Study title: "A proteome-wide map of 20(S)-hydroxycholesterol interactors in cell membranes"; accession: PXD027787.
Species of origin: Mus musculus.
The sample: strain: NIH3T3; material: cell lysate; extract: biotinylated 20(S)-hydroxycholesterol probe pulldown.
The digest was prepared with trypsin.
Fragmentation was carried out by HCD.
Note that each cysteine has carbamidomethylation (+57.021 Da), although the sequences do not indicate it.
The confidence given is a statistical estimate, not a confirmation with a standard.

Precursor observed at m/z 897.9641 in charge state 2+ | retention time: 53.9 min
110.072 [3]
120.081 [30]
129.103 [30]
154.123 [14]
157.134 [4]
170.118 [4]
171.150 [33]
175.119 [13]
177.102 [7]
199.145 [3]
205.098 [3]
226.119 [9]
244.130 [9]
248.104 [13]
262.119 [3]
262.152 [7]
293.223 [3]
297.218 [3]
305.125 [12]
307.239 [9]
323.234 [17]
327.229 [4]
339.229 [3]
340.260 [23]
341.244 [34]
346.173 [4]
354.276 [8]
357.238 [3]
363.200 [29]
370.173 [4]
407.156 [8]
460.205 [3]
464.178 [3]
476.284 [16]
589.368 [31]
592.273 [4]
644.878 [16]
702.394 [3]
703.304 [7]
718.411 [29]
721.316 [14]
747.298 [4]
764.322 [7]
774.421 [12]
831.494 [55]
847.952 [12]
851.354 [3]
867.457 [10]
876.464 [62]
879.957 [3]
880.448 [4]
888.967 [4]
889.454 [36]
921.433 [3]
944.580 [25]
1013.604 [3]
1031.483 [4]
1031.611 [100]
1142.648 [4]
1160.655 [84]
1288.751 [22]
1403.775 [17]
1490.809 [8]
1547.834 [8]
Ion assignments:
175.119: y1
262.152: y2
363.200: y3
476.284: y4
589.368: y5
718.411: y6
831.494: y7
944.580: y8
1031.611: y9
1160.655: y10
1288.751: y11
644.878: y11++
1403.775: y12
702.394: y12++
1490.809: y13
1547.834: y14
774.421: y14++
847.952: y15++
248.104: b2
305.125: b3
764.322: b7
851.354: b8
346.173: y3-NH3
1013.604: y9-H2O
1142.648: y10-H2O
747.298: b7-NH3
888.967: precursor-H2O++
889.454: precursor-NH3++
177.102: int. FG-CO
205.098: int. FG
244.130: int. DK
407.156: int. FGSD
460.205: int. SDKE
120.081: immonium F
ID: [Carbamyl]-GFGSDKESILELITSR
ID confidence: 90%
Mods: carbamylation on the N-terminus
Error: -1.3 ppm
Share of listed intensity explained: 66%
Order not fixed by the main ion series: none